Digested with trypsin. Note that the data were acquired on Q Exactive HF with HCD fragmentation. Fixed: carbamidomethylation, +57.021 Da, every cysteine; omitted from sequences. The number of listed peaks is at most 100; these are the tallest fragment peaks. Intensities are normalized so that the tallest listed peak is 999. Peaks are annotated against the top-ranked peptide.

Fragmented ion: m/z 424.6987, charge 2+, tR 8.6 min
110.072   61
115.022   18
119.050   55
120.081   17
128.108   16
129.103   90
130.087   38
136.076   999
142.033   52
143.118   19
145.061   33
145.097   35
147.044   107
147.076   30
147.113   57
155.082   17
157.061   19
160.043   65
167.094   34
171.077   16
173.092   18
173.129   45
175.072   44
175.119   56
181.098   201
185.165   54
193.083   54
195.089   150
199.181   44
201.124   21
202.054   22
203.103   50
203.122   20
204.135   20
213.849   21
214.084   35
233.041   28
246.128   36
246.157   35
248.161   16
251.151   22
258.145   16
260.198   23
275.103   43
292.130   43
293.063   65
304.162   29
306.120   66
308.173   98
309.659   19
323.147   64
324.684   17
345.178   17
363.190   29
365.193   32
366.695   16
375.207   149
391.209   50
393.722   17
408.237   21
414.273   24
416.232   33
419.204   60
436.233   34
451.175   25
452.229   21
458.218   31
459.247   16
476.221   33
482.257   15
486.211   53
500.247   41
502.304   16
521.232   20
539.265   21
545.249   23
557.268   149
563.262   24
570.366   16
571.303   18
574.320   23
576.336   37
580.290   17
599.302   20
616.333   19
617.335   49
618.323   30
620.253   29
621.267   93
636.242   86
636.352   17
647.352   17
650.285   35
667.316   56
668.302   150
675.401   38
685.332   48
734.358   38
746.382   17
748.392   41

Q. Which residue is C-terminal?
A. S = serine.

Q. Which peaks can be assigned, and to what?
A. y2+ at 193.083, y4+ at 363.190, y5+ at 500.247, y6+ at 557.268, y7+ at 685.332, b2+ at 292.130, b4+ at 486.211, b5+ at 599.302, y2-H2O+ at 175.072, y4-H2O+ at 345.178, y6-H2O+ at 539.265, y7-H2O+ at 667.316, y7-NH3+ at 668.302, b2-NH3+ at 275.103, a4+ at 458.218, a5+ at 571.303, internal IGS at 258.145, internal GHI at 308.173, internal QGH at 323.147, internal GHIG at 365.193, internal QGHI at 436.233, imm(H) at 110.072, imm(Y) at 136.076

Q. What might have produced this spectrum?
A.
#1 YQGHIGSS, probability 0.99